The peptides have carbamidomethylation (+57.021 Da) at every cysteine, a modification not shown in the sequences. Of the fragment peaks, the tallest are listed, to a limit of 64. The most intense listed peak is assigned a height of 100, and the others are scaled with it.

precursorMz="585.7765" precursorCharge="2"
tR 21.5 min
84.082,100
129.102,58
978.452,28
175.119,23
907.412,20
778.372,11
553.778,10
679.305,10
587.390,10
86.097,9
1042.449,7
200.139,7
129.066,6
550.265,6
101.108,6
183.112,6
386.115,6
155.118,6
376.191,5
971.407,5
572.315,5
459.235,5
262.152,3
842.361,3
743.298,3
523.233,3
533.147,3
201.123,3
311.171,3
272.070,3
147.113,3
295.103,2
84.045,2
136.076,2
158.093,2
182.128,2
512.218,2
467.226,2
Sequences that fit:
1. KAEVEM(+15.99)YER 99%
Elemental formula: C49H79N13O18S
Mass error: -0.2 ppm
Cleavages seen: 6 of 8
Source protein: Heat shock protein (LMXM_18_1370, E9ARS1)
Neutral mass: 1169.538 Da
Residues the ladder does not order: E5-M6, Y7-E8
Fragment annotation: [(175.119, "y1"), (467.226, "y3"), (743.298, "y5"), (842.361, "y6"), (971.407, "y7"), (1042.449, "y8"), (200.139, "b2"), (158.093, "y1-NH3"), (679.305, "y5-CH4SO"), (778.372, "y6-CH4SO"), (907.412, "y7-CH4SO"), (978.452, "y8-CH4SO"), (182.128, "b2-H2O"), (183.112, "b2-NH3"), (311.171, "b3-H2O"), (101.108, "a1"), (553.778, "precursor-CH4SO^2"), (84.045, "Imm-E-H2O"), (84.082, "Imm-K-NH3"), (136.076, "Imm-Y")]

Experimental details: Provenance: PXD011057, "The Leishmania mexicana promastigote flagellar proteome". Organism of origin: Leishmania mexicana MHOM/GT/2001/U1103. Conditions of this sample: run type: fraction series; time: promastigote stage; material: deflagellated cell bodies; extract: detergent-soluble (1% octylglucoside supernatant); fraction: gel slice 3. The digestion used trypsin. Which instrument? Q Exactive.